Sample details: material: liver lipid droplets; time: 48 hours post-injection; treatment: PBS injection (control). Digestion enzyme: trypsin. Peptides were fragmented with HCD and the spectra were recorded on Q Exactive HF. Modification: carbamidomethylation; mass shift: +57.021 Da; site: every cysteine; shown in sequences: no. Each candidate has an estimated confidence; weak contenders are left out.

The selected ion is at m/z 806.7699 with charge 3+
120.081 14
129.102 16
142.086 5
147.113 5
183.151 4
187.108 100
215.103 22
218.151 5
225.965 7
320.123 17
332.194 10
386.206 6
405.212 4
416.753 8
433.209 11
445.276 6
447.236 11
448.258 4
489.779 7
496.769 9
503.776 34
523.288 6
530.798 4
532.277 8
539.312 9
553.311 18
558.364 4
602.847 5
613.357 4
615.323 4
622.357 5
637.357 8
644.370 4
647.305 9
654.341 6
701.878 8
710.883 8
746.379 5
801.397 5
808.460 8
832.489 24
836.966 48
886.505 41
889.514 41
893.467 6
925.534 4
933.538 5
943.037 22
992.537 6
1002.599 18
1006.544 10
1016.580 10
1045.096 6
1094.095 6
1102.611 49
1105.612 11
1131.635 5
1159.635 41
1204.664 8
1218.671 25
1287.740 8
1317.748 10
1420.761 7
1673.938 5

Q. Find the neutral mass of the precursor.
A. In daltons, 2417.288, from (m/z − 1.00728) × 3.

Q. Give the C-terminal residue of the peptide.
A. K (lysine).

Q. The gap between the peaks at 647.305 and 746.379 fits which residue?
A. Observed difference: 99.074. Matching residue: valine (V). Residue mass: 99.068.

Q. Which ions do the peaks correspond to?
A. 147.113: y1; 218.151: y2; 332.194: y3; 445.276: y4; 558.364: y5; 933.538: y8; 1159.635: y10; 1287.740: y11; 644.370: y11++; 808.460: y15++; 836.966: y16++; 886.505: y17++; 943.037: y18++; 1016.580: y19++; 1045.096: y20++; 1102.611: y21++; 215.103: b2; 647.305: b6; 746.379: b7; 129.102: y1-H2O; 523.288: y9-NH3++; 1094.095: y21-NH3++; 187.108: a2; 320.123: int. DGF; 433.209: int. DGFL; 120.081: F immonium

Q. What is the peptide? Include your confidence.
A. {"DVDGFLVGGASLKPEFVEIINAK": 0.99}